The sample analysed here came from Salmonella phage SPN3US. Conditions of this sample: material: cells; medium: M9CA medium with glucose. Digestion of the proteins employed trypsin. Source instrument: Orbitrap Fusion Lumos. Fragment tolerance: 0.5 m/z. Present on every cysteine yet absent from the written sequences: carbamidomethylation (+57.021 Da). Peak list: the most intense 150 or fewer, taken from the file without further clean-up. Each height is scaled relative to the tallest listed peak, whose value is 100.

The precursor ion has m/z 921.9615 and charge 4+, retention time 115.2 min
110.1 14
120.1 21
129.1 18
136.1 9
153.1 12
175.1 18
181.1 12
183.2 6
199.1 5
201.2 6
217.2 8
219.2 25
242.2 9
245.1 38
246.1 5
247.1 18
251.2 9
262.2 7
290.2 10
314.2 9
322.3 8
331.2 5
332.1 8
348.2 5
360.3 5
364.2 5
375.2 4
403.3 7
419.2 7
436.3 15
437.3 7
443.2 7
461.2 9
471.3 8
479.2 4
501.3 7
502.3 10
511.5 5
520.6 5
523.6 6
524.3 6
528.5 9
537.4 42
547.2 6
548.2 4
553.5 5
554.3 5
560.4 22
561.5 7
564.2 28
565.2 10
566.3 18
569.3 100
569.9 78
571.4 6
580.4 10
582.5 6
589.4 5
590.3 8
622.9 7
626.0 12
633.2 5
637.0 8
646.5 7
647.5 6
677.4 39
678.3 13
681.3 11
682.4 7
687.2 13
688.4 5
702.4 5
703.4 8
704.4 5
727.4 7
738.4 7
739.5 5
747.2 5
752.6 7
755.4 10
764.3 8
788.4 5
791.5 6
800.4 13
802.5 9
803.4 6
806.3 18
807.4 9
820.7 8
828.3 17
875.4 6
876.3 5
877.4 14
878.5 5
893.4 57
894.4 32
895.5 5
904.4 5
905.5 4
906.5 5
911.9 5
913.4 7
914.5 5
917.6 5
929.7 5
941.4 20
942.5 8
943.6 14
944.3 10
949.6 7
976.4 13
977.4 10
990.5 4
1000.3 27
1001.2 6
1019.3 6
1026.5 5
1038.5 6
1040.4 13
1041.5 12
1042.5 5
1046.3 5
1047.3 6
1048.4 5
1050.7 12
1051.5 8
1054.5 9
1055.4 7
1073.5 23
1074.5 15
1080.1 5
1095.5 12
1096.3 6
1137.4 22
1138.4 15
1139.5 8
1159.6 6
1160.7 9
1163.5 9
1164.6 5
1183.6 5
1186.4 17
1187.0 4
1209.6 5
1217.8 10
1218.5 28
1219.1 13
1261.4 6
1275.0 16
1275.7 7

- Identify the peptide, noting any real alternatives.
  {"FVLSNGHGSM[Oxidation]LIYSLLHLTGYDLPM[Oxidation]SELQNFR": "very strong, 99%"}

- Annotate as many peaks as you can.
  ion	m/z
y9²⁺	569.3
y7	893.4
y5	677.4
y7+i	894.4
y4	564.2
b18²⁺	1000.3
y9	1137.4
Imm-F	120.1
y1	175.1
b2	247.1
y6	806.3
y3	436.3
y9+i	1138.4
Imm-H	110.1
b17²⁺	943.6
y8	1040.4
y5+i	678.3
b19²⁺	1050.7
y10²⁺	626.0
y4+i	565.2
b11²⁺	580.4
b7	755.4
b21²⁺	1160.7
y6+i	807.4
Imm-Y	136.1
a3	332.1
y4-NH3	547.2
b11	1159.6
b3	360.3

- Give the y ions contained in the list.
  y1, y3, y4, y5, y6, y7, y8, y9 and y10.